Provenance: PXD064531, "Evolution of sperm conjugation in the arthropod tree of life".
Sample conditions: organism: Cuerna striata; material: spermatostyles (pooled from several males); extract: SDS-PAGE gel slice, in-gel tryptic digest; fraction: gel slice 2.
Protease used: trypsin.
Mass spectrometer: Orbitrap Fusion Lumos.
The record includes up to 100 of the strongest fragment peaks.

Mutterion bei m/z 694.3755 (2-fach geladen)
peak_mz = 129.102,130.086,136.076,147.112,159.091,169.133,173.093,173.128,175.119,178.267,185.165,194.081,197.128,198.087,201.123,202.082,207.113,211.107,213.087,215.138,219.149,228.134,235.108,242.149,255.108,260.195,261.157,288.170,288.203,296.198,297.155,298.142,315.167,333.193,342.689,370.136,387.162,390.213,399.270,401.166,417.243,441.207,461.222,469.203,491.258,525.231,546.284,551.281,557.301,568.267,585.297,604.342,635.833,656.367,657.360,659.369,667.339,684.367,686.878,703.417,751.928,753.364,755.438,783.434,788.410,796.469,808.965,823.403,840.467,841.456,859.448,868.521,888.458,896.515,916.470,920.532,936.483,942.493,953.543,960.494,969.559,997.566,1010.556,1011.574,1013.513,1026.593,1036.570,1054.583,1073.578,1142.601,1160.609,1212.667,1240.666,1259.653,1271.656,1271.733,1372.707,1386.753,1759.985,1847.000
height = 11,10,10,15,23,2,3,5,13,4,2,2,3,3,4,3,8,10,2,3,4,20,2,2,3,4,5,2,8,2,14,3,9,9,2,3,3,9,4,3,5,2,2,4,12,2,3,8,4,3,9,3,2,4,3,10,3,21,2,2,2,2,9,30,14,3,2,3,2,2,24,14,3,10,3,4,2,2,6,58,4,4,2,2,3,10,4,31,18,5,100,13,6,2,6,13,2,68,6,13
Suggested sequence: VQSITAELEEIR (99%)
Molecular formula: C59H102N16O22
Calculated monoisotopic mass: 1386.7355 Da
Explained intensity: 37%
Backbone bonds with an ion: 10 of 11
Protein match: Paramyosin (g.30974, A0A1B6H3A7)
Residues: 46-57
Order not fixed by the main ion series: V1-Q2
Peaks accounted for: y10 (1160.609), y8 (960.494), y7 (859.448), b2 (228.134), y9 (1073.578), y6 (788.410), b3-18 (297.155), y1 (175.119), b2-17 (211.107), y5 (659.369), b3 (315.167), y2 (288.203), y3 (417.243), y10-18 (1142.601), y4 (546.284), b3-17 (298.142), y8-18 (942.493), y11-18^2 (635.833)
Another precursor seems to contribute: DRDVVVVITGWK (2+), giving y1 (147.112), y2 (333.193), b3 (387.162), y3 (390.213), y4 (491.258), b5 (585.297), y5 (604.342), b6 (684.367), b7 (783.434), b8 (896.515), b9 (997.566), b10 (1054.583), b11 (1240.666), y11 (1271.733)